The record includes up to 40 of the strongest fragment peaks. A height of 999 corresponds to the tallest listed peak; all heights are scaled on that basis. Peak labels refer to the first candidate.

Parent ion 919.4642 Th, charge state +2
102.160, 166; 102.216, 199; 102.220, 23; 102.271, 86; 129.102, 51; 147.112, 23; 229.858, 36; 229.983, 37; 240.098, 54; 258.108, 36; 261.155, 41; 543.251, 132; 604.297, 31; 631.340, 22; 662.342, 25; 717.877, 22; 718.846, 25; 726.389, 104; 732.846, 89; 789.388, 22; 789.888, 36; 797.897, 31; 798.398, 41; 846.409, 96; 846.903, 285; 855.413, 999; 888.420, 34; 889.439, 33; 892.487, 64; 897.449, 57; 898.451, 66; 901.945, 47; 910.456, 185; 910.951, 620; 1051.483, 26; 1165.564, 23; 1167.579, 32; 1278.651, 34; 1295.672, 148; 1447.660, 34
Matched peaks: {"910.951": "precursor-NH3++", "910.456": "precursor-H2O++", "1295.672": "y10", "543.251": "b4", "726.389": "y11++", "846.409": "b13++", "732.846": "b11++", "240.098": "b2-H2O", "129.102": "y1-H2O", "261.155": "y2", "258.108": "b2", "789.888": "b12++ isotope", "1447.660": "b11-NH3", "888.420": "b7", "1278.651": "y10-NH3", "604.297": "b9++", "1051.483": "b8", "147.112": "y1", "631.340": "y5", "789.388": "b12++", "717.877": "y11-NH3++"}
Sequence: [+42.0106]-SQERPTFYRQELNK
Confidence in the match: 99%
Modifications: acetylation on the N-terminus
Error: +1.1 ppm
Intensity explained: 45%
Backbone bonds with an ion: 9 of 13
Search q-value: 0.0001
Protein: Mitogen-activated protein kinase 14 (MAPK14, Q16539)
Taxon: Homo sapiens
Residues the ladder does not order: S1-Q2, P5-F7, Q10-E11

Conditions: This one is from Homo sapiens. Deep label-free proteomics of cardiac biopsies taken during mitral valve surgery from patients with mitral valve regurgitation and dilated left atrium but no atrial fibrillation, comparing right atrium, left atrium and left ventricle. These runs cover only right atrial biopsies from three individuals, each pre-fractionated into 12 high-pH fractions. Conditions of this sample: material: right atrium biopsy; clinical group: mitral valve regurgitation; fraction: 8. Cleaved with trypsin. Fragmentation: HCD; instrument: Q Exactive.